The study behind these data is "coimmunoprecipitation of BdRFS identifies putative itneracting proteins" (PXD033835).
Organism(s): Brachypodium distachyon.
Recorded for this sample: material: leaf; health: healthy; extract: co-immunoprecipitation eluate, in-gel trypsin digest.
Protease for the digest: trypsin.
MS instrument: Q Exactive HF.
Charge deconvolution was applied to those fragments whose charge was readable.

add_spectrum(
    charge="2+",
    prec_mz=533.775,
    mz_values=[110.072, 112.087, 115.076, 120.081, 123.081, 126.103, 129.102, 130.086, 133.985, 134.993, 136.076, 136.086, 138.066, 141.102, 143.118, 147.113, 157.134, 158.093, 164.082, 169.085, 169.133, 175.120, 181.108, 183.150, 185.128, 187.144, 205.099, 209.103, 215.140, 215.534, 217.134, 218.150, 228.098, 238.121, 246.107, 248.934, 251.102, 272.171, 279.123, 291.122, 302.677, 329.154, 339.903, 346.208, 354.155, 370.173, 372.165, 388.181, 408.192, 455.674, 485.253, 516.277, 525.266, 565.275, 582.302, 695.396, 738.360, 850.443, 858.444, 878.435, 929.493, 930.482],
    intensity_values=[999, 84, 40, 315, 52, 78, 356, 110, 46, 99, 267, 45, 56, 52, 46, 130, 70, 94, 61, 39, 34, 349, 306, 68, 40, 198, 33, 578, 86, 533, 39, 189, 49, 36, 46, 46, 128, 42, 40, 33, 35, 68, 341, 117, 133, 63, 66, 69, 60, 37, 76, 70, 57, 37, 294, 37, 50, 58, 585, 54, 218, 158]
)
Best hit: HAYIPFYR (prob. 0.99)
Monoisotopic mass: 1065.5396 Da | Matched intensity: 53% | Bonds covered: 6 of 7 | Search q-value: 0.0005 | Precursor neutral mass: 1065.535 Da
Peaks accounted for:
- 110.072: imm. H
- 858.444: y6
- 209.103: b2
- 175.120: y1
- 120.081: imm. F
- 181.108: a2
- 582.302: b5
- 136.076: imm. Y
- 929.493: y7
- 354.155: b3-H2O
- 158.093: y1-NH3
- 112.087: imm. R-NH3
- 485.253: b4
- 372.165: b3
- 408.192: int PFY
- 525.266: parent-NH3++
- 565.275: y4-NH3
- 695.396: y5